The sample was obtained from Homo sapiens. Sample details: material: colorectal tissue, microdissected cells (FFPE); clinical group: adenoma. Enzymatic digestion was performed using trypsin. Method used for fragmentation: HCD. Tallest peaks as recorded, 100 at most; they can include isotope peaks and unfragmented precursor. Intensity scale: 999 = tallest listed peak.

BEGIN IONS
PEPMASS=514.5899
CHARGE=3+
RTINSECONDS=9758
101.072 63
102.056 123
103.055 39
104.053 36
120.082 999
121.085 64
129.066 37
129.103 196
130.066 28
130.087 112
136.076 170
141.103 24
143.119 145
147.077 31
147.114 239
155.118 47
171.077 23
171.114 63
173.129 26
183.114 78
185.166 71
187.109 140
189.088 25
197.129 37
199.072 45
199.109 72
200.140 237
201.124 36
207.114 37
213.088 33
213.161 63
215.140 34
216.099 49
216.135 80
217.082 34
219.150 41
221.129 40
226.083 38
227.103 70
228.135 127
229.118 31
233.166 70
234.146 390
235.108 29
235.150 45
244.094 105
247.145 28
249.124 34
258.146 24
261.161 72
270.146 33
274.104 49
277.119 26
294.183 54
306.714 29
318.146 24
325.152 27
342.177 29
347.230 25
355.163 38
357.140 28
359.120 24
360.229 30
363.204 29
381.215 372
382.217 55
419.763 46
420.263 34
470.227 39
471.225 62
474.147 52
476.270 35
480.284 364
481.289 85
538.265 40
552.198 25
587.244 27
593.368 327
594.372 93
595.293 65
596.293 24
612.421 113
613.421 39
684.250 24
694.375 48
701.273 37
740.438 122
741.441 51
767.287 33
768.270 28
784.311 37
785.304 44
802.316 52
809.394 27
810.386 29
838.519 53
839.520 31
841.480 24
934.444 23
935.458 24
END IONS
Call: NLNEDDTFLVFSK (confidence 99%)
Formula: C69H104N16O24
Calculated monoisotopic mass: 1540.7409 Da
Explained intensity: 68%
Protein match: Neurolysin, mitochondrial (NLN, Q9BYT8)
Organism: Homo sapiens
Measured neutral mass: 1540.748 Da
Order not shown by the fragments: N1-L2
Fragment annotation:
mz,ion
120.082,imm(F)
234.146,y2+
381.215,y3+
480.284,y4+
593.368,y5+
147.114,y1+
200.140,a2+
129.103,y1-H2O+
228.135,b2+
102.056,imm(E)
740.438,y6+
130.087,y1-NH3+
244.094,internal NE
594.372,y5+ isotope
481.289,y4+ isotope
216.135,y2-H2O+
261.161,internal FL
185.166,internal LV-CO
233.166,internal FL-CO
121.085,imm(F) isotope
213.161,internal LV
471.225,b4+
382.217,y3+ isotope
474.147,internal NEDD
741.441,y6+ isotope
216.099,internal NE-CO
235.150,y2+ isotope
199.072,internal DT-H2O
785.304,b7-NH3+
219.150,internal VF-CO
221.129,internal TF-CO
226.083,internal NE-H2O
701.273,b6+
207.114,internal FS-CO
784.311,b7-H2O+
249.124,internal TF
217.082,internal DT
360.229,internal FLV
342.177,b3+
235.108,internal FS
363.204,y3-H2O+
247.145,internal VF
325.152,b3-NH3+
189.088,internal DT-CO
359.120,internal NED
841.480,y7+
684.250,b6-NH3+